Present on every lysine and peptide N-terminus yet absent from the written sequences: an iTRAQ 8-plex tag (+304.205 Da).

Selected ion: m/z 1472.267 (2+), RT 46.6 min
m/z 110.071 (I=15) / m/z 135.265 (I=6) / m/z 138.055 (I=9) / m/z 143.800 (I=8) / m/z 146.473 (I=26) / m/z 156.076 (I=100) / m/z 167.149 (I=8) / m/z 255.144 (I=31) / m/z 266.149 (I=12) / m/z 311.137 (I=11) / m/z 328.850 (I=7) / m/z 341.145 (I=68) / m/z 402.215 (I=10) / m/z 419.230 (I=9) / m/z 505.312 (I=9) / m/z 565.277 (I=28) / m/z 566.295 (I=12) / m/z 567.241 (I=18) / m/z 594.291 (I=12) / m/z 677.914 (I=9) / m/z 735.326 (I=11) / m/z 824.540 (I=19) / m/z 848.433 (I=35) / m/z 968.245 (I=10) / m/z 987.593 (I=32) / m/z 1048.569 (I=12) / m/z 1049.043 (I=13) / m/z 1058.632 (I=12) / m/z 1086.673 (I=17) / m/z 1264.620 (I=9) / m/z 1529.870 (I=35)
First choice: SKYVTSSPAPEPQDPSVYFVH - 0.90
Modified residues: only the fixed ones
Theoretical neutral mass: 2942.5275 Da
Neutral mass: 2942.519 Da
Annotation: 110.071 imm H, 156.076 y1, 255.144 y2, 266.149 int. PAP, 311.137 int. YF, 341.145 int. PQD, 402.215 y3, 565.277 y4, 567.241 int. PEPQD, 594.291 int. PSVYF, 824.540 b2, 848.433 y7, 987.593 b3, 1048.569 b14++, 1086.673 b4, 1529.870 b9

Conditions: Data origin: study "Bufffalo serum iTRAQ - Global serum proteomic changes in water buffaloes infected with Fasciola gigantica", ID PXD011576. Organism: Bos taurus. Serum depleted of abundant proteins (ProteoMiner), trypsin digested, iTRAQ 8-plex labelled, pooled, high-pH reversed-phase fractionated; nanoLC C18 on Orbitrap Fusion Lumos, positive DDA. Sample details: material: serum; extract: abundant protein depletion (ProteoMiner), tryptic peptides. The proteins were cleaved with trypsin. Method used for fragmentation: HCD.